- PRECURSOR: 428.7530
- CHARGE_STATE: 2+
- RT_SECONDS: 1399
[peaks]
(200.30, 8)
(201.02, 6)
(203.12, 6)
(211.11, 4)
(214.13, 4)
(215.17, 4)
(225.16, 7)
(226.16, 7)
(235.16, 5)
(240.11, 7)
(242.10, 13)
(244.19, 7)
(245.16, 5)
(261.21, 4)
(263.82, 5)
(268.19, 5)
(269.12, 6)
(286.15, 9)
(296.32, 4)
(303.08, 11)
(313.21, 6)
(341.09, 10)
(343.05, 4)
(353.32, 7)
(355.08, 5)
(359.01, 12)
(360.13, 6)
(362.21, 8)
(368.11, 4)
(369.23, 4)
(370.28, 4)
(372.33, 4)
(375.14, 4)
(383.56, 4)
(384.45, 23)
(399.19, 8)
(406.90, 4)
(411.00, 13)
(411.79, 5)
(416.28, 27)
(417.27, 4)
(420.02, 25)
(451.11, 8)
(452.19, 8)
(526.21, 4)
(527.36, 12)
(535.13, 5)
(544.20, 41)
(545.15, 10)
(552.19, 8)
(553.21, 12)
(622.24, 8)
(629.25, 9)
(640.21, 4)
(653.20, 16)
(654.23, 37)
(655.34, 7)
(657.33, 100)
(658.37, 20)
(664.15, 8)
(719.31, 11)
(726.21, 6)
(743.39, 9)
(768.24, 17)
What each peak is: 303.08 y2 +QR; 416.28 y3 +L; 544.20 y4 +Q; 657.33 y5 +L; 313.21 b3 +AQL; 286.15 y2-NH3; 399.19 y3-NH3; 420.02 p-H2O^2; 417.27 y3 13C; 545.15 y4 13C; 658.37 y5 13C
Peptide matches: {"AQLQLQR": "50%", "AQLQIQR": "50%"}
The sequence fits with Ile and with Leu.
Neutral mass: 855.491 Da

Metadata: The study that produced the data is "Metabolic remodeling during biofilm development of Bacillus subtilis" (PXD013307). Sample from Bacillus subtilis subsp. subtilis NCIB 3610 = ATCC 6051 = DSM 10. The sample: strain: NCIB 3610; material: pellicle biofilm cells; time: 32 h. Enzyme: trypsin. Ion dissociation was performed by HCD. Fragment m/z values are accurate only to about 0.5.